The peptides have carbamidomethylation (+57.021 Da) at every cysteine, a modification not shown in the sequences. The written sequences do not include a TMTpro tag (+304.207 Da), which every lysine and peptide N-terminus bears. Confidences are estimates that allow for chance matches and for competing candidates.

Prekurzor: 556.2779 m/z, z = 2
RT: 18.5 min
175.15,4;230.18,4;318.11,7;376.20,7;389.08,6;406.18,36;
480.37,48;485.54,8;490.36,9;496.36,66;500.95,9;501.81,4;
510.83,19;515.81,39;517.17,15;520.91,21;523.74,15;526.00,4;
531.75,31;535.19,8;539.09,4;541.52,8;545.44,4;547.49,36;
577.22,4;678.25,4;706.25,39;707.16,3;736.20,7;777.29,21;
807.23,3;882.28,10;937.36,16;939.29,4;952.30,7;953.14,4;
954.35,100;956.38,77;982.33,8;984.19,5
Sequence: ANSEACR - confident, 99%
Modifications: only the fixed ones
Formula: C37[13C]7H75N13[15N]2O16S
Theoretical neutral mass: 1110.5412 Da
Mass error: +0.0 ppm
Share of listed intensity explained: 31%
Backbone bonds with an ion: 6 of 6
Protein match: Bone marrow stromal antigen 2 (BST2, Q10589)
Residues: 48-54
Taxon: Homo sapiens
Measured neutral mass: 1110.541 Da
Peak identities:
706.25: b4
547.49: precursor-H2O²⁺
406.18: y3
777.29: b5
937.36: b6
517.17: y4-H2O
490.36: b2
535.19: y4
736.20: y6
318.11: y2-NH3
376.20: b1
389.08: y3-NH3
577.22: b3
175.15: y1
678.25: a4
707.16: b4 iso1

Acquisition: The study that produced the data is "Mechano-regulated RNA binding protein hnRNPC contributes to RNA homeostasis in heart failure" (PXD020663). The sample originates from Homo sapiens. The study asks how extracellular matrix remodelling in heart failure changes the RNA-binding protein hnRNPC, its localisation to the sarcomeric Z-disk, and alternative splicing. The proteomics part uses hnRNPC immunoprecipitation and TMT-labelled quantitative proteomics. Digestion was done with trypsin. Note that the data were acquired on Orbitrap Fusion Lumos with CID fragmentation. Fragment masses are of low resolution, good to about 0.5 m/z.